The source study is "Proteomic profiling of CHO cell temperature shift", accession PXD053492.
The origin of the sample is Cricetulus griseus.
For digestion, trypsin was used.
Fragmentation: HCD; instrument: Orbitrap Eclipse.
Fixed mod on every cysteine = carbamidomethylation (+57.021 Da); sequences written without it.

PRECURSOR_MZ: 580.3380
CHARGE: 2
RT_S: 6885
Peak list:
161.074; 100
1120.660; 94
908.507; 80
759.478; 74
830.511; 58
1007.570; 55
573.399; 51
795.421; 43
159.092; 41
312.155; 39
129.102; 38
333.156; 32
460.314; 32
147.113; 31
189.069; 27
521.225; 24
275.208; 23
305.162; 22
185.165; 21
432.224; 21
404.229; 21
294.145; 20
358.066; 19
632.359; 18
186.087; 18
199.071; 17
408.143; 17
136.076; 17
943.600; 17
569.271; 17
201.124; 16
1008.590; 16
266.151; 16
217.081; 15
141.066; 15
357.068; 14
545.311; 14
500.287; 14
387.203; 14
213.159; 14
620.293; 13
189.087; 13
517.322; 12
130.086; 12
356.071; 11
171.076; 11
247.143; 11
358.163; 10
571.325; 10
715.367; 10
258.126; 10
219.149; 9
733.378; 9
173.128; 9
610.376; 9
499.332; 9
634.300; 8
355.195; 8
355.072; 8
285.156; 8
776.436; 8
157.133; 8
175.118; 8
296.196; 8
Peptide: ESLAWLSLIK (very strong, 99%)
Formula: C55H90N12O15
Error: -2.9 ppm
Bonds covered: 6 of 9
Observed mass: 1158.661 Da
Explained peaks:
129.10,y1-H2O
130.09,y1-NH3
147.11,y1
159.09,imm(W)
189.09,a2
199.07,b2-H2O
217.08,b2
312.16,b3-H2O
387.20,int. WLS
460.31,y4
500.29,int. WLSL
569.27,b5-H2O
573.40,y5
759.48,y6
830.51,y7
943.60,y8
Further peaks fit a co-eluting peptide: GMGGAFVLVLYDEIKK (3+, m/z 580.65): b2 189.07, y2 275.21, y5 632.36, y6 795.42, y7 908.51, y9 1120.66